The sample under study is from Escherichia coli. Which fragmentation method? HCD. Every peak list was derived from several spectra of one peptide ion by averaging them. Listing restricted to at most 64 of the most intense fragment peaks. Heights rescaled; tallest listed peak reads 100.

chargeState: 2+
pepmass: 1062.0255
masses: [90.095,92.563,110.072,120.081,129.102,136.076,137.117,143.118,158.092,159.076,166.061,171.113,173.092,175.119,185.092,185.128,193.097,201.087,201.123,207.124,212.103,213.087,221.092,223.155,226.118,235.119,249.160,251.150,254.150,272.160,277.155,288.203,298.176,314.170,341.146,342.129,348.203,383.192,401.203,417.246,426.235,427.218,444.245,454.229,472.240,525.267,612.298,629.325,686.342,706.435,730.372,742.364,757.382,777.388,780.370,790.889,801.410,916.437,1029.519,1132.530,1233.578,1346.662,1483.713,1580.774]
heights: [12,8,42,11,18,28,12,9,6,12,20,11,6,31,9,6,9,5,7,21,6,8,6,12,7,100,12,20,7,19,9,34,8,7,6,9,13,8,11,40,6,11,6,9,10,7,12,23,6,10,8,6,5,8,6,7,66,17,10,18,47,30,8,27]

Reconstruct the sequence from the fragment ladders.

From precursor m/z 1062.0255 and charge 2+, the neutral mass comes to 2122.036 Da.

Reading from the C-terminal end, the y series starts at water plus a proton (19.018):
y1 175.119: +156.101 = R
y2 288.203: +113.084 = L/I
y3 417.246: +129.043 = E
y5 629.325: +212.079 = possibly D + P (order not shown)
y6 730.372: +101.047 = T
y7 801.410: +71.038 = A
y8 916.437: +115.027 = D
y9 1029.519: +113.082 = L/I
y10 1132.530: +103.011 = C
y11 1233.578: +101.048 = T
y12 1346.662: +113.084 = L/I
y13 1483.713: +137.051 = H
y14 1580.774: +97.061 = P
Last y ion to whole peptide (MH+): 542.27 = an open gap

b ions read from the N-terminal end; the starting point is a proton (1.007):
b2 159.076: +158.069 = possibly A + S, or G + T (order not shown)
b3 272.160: +113.084 = L/I
b4 401.203: +129.043 = E
b5 472.240: +71.037 = A
b 777.388: +305.148 = an open gap

From b 472.240, y 1580.774 and the neutral mass: 71.04 = A

Putting the steps together: <158.069>LEAAPHLTCLDAT<212.079>ELR. This is not a full sequence. Any L could be I.

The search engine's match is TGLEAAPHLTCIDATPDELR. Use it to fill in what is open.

- TG: calculated 158.069, observed 158.069
- PD: calculated 212.080, observed 212.079
Whole peptide: calculated 2122.036 Da, measured 2122.036.

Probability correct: 0.99
Marked peaks: 235.119 -> int. PH | 801.410 -> y7 | 1233.578 -> y11 | 110.072 -> imm(H) | 417.246 -> y3 | 288.203 -> y2 | 175.119 -> y1 | 1346.662 -> y12 | 1580.774 -> y14 | 629.325 -> y5 | 207.124 -> int. PH-28 | 251.150 -> int. HL | 272.160 -> b3 | 1132.530 -> y10 | 916.437 -> y8 | 348.203 -> int. PHL | 223.155 -> int. HL-28 | 159.076 -> b2 | 612.298 -> y5-17 | 171.113 -> int. GL | 401.203 -> b4 | 472.240 -> b5 | 1029.519 -> y9 | 342.129 -> int. PDE | 185.092 -> int. PD-28 | 143.118 -> int. GL-28 | 454.229 -> b5-18 | 383.192 -> b4-18 | 213.087 -> int. PD | 730.372 -> y6 | 777.388 -> b8 | 1483.713 -> y13 | 525.267 -> b6-18 | 314.170 -> int. LEA | 790.889 -> y14(2+) | 254.150 -> b3-18 | 158.092 -> y1-17 | 742.364 -> y13(2+) | 173.092 -> int. AT | 444.245 -> a5 | 201.087 -> int. EA